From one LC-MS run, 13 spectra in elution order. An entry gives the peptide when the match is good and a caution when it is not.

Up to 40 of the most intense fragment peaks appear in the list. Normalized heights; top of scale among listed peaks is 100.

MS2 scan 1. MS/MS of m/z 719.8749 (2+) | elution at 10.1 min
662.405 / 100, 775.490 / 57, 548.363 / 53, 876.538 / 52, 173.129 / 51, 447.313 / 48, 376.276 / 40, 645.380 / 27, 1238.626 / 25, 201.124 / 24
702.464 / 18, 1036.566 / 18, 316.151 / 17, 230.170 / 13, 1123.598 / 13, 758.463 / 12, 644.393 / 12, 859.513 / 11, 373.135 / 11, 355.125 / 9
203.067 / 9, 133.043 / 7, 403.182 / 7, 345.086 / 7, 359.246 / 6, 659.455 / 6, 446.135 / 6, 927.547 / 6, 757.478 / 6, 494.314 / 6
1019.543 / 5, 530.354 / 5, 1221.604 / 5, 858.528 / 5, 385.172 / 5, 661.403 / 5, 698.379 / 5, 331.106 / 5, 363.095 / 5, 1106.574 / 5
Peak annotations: 133.04 [imm(C(cam))]; 173.13 [a2+]; 201.12 [b2+]; 203.07 [internal DS]; 230.17 [tag ion]; 316.15 [b3+]; 345.09 [internal DSC(+57.02)-H2O]; 359.25 [y1-NH3+]; 363.10 [internal DSC(+57.02)]; 376.28 [y1+]; 385.17 [b4-H2O+]; 403.18 [b4+]; 447.31 [y2+]; 530.35 [y3-H2O+]; 548.36 [y3+]; 644.39 [y4-H2O+]; 645.38 [y4-NH3+]; 662.41 [y4+]; 757.48 [y5-H2O+]; 758.46 [y5-NH3+]; 775.49 [y5+]; 858.53 [y6-H2O+]; 859.51 [y6-NH3+]; 876.54 [y6+]; 1019.54 [y7-NH3+]; 1036.57 [y7+]; 1106.57 [y8-NH3+]; 1123.60 [y8+]; 1221.60 [y9-NH3+]; 1238.63 [y9+]
First choice: TVDSC(+57.02)TLNTAK(+229.16)
How sure: confident
Molecular formula: C56[13C]4H104N15[15N]O22S; Neutral mass: 1437.735 Da

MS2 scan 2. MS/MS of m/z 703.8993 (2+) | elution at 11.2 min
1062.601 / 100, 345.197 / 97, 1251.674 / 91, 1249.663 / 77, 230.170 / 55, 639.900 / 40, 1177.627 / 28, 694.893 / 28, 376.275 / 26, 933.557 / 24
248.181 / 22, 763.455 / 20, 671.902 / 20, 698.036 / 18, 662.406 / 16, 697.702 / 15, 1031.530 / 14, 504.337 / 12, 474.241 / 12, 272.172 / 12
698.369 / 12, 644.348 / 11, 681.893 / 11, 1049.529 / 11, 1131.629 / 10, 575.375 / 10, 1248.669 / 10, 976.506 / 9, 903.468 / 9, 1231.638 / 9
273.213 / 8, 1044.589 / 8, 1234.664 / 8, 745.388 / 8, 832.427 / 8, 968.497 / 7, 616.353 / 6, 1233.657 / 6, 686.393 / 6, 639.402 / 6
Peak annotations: 230.17 [tag ion]; 345.20 [b1+]; 376.28 [y1+]; 474.24 [b2+]; 504.34 [y2+]; 575.38 [y3+]; 616.35 [a4+]; 644.35 [b4+]; 662.41 [y4+]; 694.89 [parent-H2O++]; 745.39 [b5+]; 763.46 [y5+]; 832.43 [b6+]; 903.47 [b7+]; 933.56 [y7+]; 1031.53 [b8+]; 1044.59 [y8-H2O+]; 1062.60 [y8+]
First choice: (+229.16)-N(+0.98)EGLTSAQK(+229.16)
How sure: confident
Molecular formula: C54[13C]8H105N13[15N]2O21; Neutral mass: 1405.784 Da

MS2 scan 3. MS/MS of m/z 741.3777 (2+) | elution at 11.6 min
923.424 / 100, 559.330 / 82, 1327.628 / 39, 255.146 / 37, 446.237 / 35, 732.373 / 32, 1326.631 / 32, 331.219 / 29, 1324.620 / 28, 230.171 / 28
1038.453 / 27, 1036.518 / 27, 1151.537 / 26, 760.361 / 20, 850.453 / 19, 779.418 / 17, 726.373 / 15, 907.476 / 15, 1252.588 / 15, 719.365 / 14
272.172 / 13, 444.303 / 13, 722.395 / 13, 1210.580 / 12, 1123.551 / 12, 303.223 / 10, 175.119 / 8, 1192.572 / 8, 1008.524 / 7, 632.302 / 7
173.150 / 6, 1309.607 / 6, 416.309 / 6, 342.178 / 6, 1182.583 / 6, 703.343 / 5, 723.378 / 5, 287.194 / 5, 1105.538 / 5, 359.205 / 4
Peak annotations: 175.12 [y1+]; 230.17 [tag ion]; 255.15 [y2-NH3+]; 272.17 [y2+]; 303.22 [a1+]; 331.22 [b1+]; 342.18 [y3-NH3+]; 359.21 [y3+]; 416.31 [a2+]; 444.30 [b2+]; 446.24 [y4+]; 559.33 [b3+]; 632.30 [y6+]; 703.34 [y7+]; 722.40 [b4+]; 732.37 [parent-H2O++]; 760.36 [y8+]; 779.42 [b5+]; 850.45 [b6+]; 907.48 [b7+]; 923.42 [y9+]; 1008.52 [a8+]; 1036.52 [b8+]; 1038.45 [y10+]; 1105.54 [b9-H2O+]; 1123.55 [b9+]; 1151.54 [y11+]; 1182.58 [a10+]; 1192.57 [b10-H2O+]; 1210.58 [b10+]
First choice: (+229.16)-TIDYGAGESSPR
How sure: confident
Molecular formula: C60[13C]4H101N16[15N]O23; Neutral mass: 1480.741 Da

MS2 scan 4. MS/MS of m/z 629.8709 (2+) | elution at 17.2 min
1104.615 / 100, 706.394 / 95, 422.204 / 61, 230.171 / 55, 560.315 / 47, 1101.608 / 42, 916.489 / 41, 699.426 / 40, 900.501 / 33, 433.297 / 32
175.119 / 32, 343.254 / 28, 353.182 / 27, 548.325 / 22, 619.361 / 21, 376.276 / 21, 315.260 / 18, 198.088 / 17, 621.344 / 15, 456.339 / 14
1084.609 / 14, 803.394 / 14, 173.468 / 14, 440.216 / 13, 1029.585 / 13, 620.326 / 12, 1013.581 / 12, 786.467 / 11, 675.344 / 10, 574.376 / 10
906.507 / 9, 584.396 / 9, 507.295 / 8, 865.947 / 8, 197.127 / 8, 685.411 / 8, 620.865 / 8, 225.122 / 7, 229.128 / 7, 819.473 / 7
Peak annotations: 175.12 [y1+]; 229.13 [y2-NH3+]; 230.17 [tag ion]; 315.26 [a1+]; 343.25 [b1+]; 456.34 [b2+]; 560.32 [y5+]; 584.40 [b3+]; 620.87 [parent-H2O++]; 675.34 [y6+]; 699.43 [b4+]; 786.47 [b5+]; 803.39 [y7+]; 900.50 [b6+]; 916.49 [y8+]; 1013.58 [b7+]; 1084.61 [b8+]
First choice: (+229.16)-ILQN(+0.98)SNLAR
How sure: confident
Molecular formula: C51[13C]4H96N15[15N]O17; Neutral mass: 1257.727 Da

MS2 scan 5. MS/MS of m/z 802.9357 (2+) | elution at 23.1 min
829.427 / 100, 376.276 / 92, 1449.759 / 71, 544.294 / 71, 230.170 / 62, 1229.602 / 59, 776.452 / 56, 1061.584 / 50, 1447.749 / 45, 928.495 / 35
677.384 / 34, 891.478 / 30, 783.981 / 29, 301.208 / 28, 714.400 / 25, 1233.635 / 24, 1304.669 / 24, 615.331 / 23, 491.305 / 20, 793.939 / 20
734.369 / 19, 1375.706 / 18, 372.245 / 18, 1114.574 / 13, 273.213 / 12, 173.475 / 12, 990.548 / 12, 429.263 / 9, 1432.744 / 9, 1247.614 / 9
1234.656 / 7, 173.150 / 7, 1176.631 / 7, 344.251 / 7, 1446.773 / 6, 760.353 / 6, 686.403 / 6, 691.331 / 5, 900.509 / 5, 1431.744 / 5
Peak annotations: 230.17 [tag ion]; 273.21 [a1+]; 301.21 [b1+]; 344.25 [a2+]; 372.25 [b2+]; 376.28 [y1+]; 429.26 [b3+]; 491.31 [y2+]; 544.29 [b4+]; 615.33 [b5+]; 677.38 [y3+]; 686.40 [a6+]; 714.40 [b6+]; 776.45 [y4+]; 793.94 [parent-H2O++]; 829.43 [b7+]; 891.48 [y5+]; 928.50 [b8+]; 990.55 [y6+]; 1061.58 [y7+]; 1114.57 [b9+]; 1229.60 [b10+]; 1233.64 [y9+]; 1304.67 [y10+]
First choice: (+229.16)-AAGDAVDVWDK(+229.16)
How sure: confident
Molecular formula: C66[13C]8H115N15[15N]2O22; Neutral mass: 1603.857 Da

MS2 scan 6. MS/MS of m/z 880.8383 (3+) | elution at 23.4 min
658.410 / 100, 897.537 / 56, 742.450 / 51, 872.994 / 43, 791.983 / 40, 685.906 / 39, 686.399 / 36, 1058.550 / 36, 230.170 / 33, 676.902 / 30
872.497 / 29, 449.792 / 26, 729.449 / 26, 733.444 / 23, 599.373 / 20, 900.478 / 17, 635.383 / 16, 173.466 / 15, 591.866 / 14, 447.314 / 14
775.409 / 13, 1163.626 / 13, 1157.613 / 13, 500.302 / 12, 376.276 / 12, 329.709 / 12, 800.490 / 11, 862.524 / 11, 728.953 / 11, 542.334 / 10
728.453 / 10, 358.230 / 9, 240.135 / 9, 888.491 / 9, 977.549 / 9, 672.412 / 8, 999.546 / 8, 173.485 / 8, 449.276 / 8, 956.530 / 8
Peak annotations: -
First choice: no reliable match
Neutral mass: 2639.493 Da

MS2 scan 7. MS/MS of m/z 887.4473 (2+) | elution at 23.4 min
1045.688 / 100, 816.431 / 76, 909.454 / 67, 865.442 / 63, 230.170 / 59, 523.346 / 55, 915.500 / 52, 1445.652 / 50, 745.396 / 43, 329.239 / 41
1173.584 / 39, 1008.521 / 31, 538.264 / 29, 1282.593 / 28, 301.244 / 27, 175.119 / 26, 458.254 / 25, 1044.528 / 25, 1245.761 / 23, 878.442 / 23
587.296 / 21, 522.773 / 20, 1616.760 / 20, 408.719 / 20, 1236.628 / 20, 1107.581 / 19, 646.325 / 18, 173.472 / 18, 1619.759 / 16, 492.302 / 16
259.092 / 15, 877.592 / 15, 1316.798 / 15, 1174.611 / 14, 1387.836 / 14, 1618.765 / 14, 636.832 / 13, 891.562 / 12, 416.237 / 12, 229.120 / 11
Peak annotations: 175.12 [y1+]; 230.17 [tag ion]; 301.24 [a1+]; 329.24 [b1+]; 492.30 [b2+]; 538.26 [y4+]; 865.44 [y7+]; 878.44 [parent-H2O++]; 909.45 [b6+]; 1008.52 [b7+]; 1107.58 [b8+]; 1236.63 [b9+]; 1282.59 [y11+]; 1445.65 [y12+]
First choice: (+229.16)-VYSNTDVVESFER
How sure: confident
Molecular formula: C75[13C]4H121N18[15N]O27; Neutral mass: 1772.880 Da

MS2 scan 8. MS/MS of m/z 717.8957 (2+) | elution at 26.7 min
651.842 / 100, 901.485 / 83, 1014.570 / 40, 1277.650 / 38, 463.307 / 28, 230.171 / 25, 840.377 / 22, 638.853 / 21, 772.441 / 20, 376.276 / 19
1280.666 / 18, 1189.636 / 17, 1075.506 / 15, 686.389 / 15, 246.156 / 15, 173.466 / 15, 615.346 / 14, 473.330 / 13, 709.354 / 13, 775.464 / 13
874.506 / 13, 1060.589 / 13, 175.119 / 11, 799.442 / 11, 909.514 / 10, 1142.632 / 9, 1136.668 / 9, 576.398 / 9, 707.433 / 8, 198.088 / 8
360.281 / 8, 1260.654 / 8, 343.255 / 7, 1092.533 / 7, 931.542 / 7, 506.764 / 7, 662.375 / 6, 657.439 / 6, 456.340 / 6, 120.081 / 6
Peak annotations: 175.12 [y1+]; 230.17 [tag ion]; 246.16 [y2+]; 343.26 [b1+]; 662.38 [b3+]; 775.46 [b4+]; 931.54 [b6+]; 1060.59 [b7+]; 1075.51 [y9-NH3+]; 1092.53 [y9+]; 1189.64 [b8+]; 1260.65 [b9+]
First choice: (+229.16)-LW(+31.99)TLVGEEAR
How sure: probable
Molecular formula: C61[13C]4H104N15[15N]O20; Neutral mass: 1433.777 Da

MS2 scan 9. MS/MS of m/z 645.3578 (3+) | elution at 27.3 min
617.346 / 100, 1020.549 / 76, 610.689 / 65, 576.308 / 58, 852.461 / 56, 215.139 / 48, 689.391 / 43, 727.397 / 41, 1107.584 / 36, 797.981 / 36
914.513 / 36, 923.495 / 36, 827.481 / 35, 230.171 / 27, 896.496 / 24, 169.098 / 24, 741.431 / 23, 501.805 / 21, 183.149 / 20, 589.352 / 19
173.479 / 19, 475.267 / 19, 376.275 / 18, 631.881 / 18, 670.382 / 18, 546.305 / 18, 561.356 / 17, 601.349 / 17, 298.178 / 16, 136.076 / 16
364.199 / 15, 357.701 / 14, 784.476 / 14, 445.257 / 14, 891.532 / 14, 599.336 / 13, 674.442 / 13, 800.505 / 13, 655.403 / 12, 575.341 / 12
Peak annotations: -
First choice: no peptide assigned
Neutral mass: 1933.052 Da

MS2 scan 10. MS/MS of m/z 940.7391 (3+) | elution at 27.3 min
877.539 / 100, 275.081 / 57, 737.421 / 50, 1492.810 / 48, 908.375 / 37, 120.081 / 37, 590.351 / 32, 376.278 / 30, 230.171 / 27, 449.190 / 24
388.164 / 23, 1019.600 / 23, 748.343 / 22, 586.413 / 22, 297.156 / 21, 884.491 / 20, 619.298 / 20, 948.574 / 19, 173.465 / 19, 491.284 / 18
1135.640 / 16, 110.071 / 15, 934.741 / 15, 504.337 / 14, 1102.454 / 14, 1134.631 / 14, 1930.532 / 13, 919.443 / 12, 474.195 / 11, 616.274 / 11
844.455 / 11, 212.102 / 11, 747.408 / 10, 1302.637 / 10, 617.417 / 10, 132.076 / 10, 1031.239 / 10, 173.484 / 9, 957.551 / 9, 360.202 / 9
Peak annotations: 110.07 [imm(H)]; 120.08 [imm(F)]; 230.17 [tag ion]; 275.08 [internal GC(+57.02)G]; 388.16 [internal GLGC(+57.02)]; 449.19 [y4+]; 491.28 [b3+]; 590.35 [b4+]; 619.30 [y6+]; 737.42 [b5+]; 748.34 [y7+]; 884.49 [b6+]; 908.38 [y8+]; 934.74 [parent-NH3+++]; 1102.45 [y10+]; 1302.64 [b10+]
First choice: (+229.16)-GGFVFFSTDDADDNGHC(+57.02)EGLGC(+57.02)GR picked at isotope +1
How sure: likely
Not ruled out: (+229.16)-GGFVFFSTDDADDN(+0.98)GHC(+57.02)EGLGC(+57.02)GR (unlikely)
Either deamidation, or the instrument picked a heavier isotope.
Neutral mass: 2819.195 Da (M+1 peak)

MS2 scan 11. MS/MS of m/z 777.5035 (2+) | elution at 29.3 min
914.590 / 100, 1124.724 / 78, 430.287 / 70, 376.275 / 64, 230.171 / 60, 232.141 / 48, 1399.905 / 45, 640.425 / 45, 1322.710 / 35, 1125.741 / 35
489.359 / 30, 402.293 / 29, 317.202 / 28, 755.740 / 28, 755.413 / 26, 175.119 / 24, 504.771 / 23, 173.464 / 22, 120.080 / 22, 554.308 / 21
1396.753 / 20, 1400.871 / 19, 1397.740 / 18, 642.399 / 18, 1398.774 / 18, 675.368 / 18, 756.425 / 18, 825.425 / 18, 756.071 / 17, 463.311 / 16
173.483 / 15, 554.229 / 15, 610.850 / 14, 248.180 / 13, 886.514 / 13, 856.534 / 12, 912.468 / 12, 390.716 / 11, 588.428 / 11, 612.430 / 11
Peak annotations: 230.17 [tag ion]; 317.20 [b1+]; 376.28 [y1+]; 402.29 [a2+]; 430.29 [b2+]; 489.36 [y2+]; 588.43 [y3+]; 612.43 [a4+]; 640.43 [b4+]; 914.59 [y7+]; 1124.72 [y9+]
First choice: (+229.16)-SLPLPAGTVIK(+229.16)
How sure: confident
Molecular formula: C67[13C]8H130N14[15N]2O18; Neutral mass: 1552.992 Da

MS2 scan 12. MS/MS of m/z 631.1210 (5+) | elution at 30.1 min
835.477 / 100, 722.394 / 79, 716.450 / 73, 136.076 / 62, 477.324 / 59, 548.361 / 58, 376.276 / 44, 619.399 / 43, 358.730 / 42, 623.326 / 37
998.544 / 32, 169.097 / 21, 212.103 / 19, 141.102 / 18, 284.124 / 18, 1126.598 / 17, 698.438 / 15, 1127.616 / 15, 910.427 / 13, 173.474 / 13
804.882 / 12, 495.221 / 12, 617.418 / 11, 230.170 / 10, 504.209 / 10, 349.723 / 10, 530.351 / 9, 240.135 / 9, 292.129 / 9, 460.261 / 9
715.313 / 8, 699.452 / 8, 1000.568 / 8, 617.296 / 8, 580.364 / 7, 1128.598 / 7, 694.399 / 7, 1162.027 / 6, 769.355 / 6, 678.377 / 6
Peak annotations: 136.08 [imm(Y)]; 141.10 [internal AP-CO]; 169.10 [internal AP]; 212.10 [internal PN]; 230.17 [tag ion]; 240.14 [internal AAP]; 292.13 [internal YQ]; 349.72 [y5-H2O++]; 358.73 [y5++]; 376.28 [y1+]; 460.26 [b2+]; 477.32 [y2+]; 530.35 [y3-H2O+]; 548.36 [y3+]; 619.40 [y4+]; 623.33 [b3+]; 694.40 [a4+]; 698.44 [y5-H2O+]; 716.45 [y5+]; 722.39 [b4+]; 835.48 [b5+]; 998.54 [b6+]; 1126.60 [b7+]
First choice: (+229.16)-ETYVLYQC(+57.02)GTAAPNPADYGLPAATK(+229.16) + a sodium ion in place of a proton (+21.982 Da) (site open)
How sure: possible
Neutral mass: 3150.569 Da

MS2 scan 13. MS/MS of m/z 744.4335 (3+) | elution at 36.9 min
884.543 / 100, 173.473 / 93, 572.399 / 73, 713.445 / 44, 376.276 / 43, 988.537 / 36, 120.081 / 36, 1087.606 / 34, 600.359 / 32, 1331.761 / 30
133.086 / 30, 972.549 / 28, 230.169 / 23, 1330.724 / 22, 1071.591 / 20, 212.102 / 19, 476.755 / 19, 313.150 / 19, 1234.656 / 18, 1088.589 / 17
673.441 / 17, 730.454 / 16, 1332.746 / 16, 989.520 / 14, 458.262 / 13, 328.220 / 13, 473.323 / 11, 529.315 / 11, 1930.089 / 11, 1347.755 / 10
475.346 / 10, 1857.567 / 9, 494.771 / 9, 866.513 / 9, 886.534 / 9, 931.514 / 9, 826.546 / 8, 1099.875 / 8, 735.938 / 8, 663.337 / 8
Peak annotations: 120.08 [imm(F)]; 212.10 [internal PN]; 230.17 [tag ion]; 313.15 [internal PNT]; 328.22 [y4-H2O++]; 376.28 [y1+]; 475.35 [y2+]; 529.32 [b3+]; 572.40 [y3+]; 600.36 [b4+]; 673.44 [y4+]; 713.45 [b5+]; 884.54 [y6+]; 931.51 [b6+]; 988.54 [b7+]; 1087.61 [b8+]; 1234.66 [b9+]; 1347.76 [b10+]
First choice: (+229.16)-EGIALW(+31.99)GVFLPNTPVK(+229.16)
How sure: probable
Molecular formula: C100[13C]8H169N21[15N]2O27; Neutral mass: 2230.279 Da

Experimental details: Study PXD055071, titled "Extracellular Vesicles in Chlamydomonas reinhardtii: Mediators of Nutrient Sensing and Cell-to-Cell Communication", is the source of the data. The sample derives from Chlamydomonas reinhardtii. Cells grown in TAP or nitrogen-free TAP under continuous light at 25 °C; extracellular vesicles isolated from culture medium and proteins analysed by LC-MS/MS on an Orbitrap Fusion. Sample details: material: extracellular vesicles from culture medium. The peptides result from digestion with trypsin. Acquired on Orbitrap Fusion with HCD.